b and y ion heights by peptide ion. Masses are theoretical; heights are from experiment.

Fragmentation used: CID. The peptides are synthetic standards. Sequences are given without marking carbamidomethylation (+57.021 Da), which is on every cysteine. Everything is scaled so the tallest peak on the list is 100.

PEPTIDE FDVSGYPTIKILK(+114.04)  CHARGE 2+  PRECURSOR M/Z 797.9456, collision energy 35
261.156 Th / 10 (y(1))
263.103 Th / 2 (b(2))
362.171 Th / 3 (b(3))
374.240 Th / 7 (y(2))
449.203 Th / 2 (b(4))
463.805 Th / 2 (y(7) 2+)
487.324 Th / 3 (y(3))
506.225 Th / 2 (b(5))
615.419 Th / 13 (y(4))
617.364 Th / 4 (y(10) 2+)
666.898 Th / 8 (y(11) 2+)
667.871 Th / 9 (b(12) 2+)
669.288 Th / 22 (b(6))
728.503 Th / 3 (y(5))
766.341 Th / 1 (b(7))
829.551 Th / 3 (y(6))
926.603 Th / 100 (y(7))
980.472 Th / 4 (b(9))
1089.667 Th / 6 (y(8))
1108.567 Th / 1 (b(10))
1146.688 Th / 8 (y(9))
1221.651 Th / 7 (b(11))
1233.720 Th / 6 (y(10))
1334.735 Th / 17 (b(12))

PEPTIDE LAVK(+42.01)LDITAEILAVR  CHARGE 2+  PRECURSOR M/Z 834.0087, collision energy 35
274.187 Th / 7 (y(2))
284.197 Th / 4 (b(3))
345.224 Th / 25 (y(3))
454.302 Th / 20 (b(4))
458.309 Th / 26 (y(4))
484.295 Th / 1 (b(9) 2+)
548.816 Th / 1 (b(10) 2+)
550.819 Th / 1 (y(10) 2+)
567.386 Th / 24 (b(5))
571.393 Th / 17 (y(5))
607.361 Th / 1 (y(11) 2+)
682.413 Th / 21 (b(6))
692.414 Th / 16 (y(12) 2+)
697.419 Th / 3 (b(13) 2+)
700.435 Th / 26 (y(6))
741.948 Th / 47 (y(13) 2+)
746.953 Th / 3 (b(14) 2+)
771.472 Th / 43 (y(7))
777.467 Th / 8 (y(14) 2+)
795.497 Th / 29 (b(7))
872.520 Th / 71 (y(8))
896.545 Th / 12 (b(8))
967.582 Th / 10 (b(9))
985.604 Th / 26 (y(9))
1096.625 Th / 14 (b(10))
1100.631 Th / 100 (y(10))
1209.709 Th / 24 (b(11))
1213.715 Th / 71 (y(11))
1322.793 Th / 22 (b(12))
1383.821 Th / 12 (y(12))
1393.830 Th / 8 (b(13))
1482.889 Th / 1 (y(13))
1492.899 Th / 13 (b(14))

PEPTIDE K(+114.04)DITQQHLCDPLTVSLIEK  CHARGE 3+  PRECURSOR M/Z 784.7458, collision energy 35
276.155 Th / 10 (y(2))
286.656 Th / 3 (b(4) 2+)
295.181 Th / 2 (y(5) 2+)
344.716 Th / 18 (y(6) 2+)
358.172 Th / 19 (b(2))
389.239 Th / 12 (y(3))
395.239 Th / 5 (y(7) 2+)
414.714 Th / 6 (b(6) 2+)
451.781 Th / 6 (y(8) 2+)
471.256 Th / 16 (b(3))
483.244 Th / 15 (b(7) 2+)
500.308 Th / 19 (y(9) 2+)
502.324 Th / 8 (y(4))
539.786 Th / 21 (b(8) 2+)
557.821 Th / 15 (y(10) 2+)
572.304 Th / 16 (b(4))
589.356 Th / 28 (y(5))
619.801 Th / 13 (b(9) 2+)
637.837 Th / 12 (y(11) 2+)
677.314 Th / 82 (b(10) 2+)
688.424 Th / 34 (y(6))
694.379 Th / 18 (y(12) 2+)
700.362 Th / 27 (b(5))
725.841 Th / 11 (b(11) 2+)
762.908 Th / 81 (y(13) 2+)
789.472 Th / 12 (y(7))
826.937 Th / 10 (y(14) 2+)
828.421 Th / 16 (b(6))
832.907 Th / 14 (b(13) 2+)
882.441 Th / 35 (b(14) 2+)
890.967 Th / 13 (y(15) 2+)
902.556 Th / 18 (y(8))
925.957 Th / 10 (b(15) 2+)
941.491 Th / 39 (y(16) 2+)
965.480 Th / 12 (b(7))
982.499 Th / 19 (b(16) 2+)
998.033 Th / 47 (y(17) 2+)
999.608 Th / 100 (y(9))
1039.041 Th / 23 (b(17) 2+)
1055.546 Th / 44 (y(18) 2+)
1078.564 Th / 7 (b(8))
1103.562 Th / 19 (b(18) 2+)
1114.635 Th / 21 (y(10))
1238.595 Th / 4 (b(9))
1274.666 Th / 26 (y(11))
1353.622 Th / 10 (b(10))
1387.750 Th / 8 (y(12))
1524.809 Th / 2 (y(13))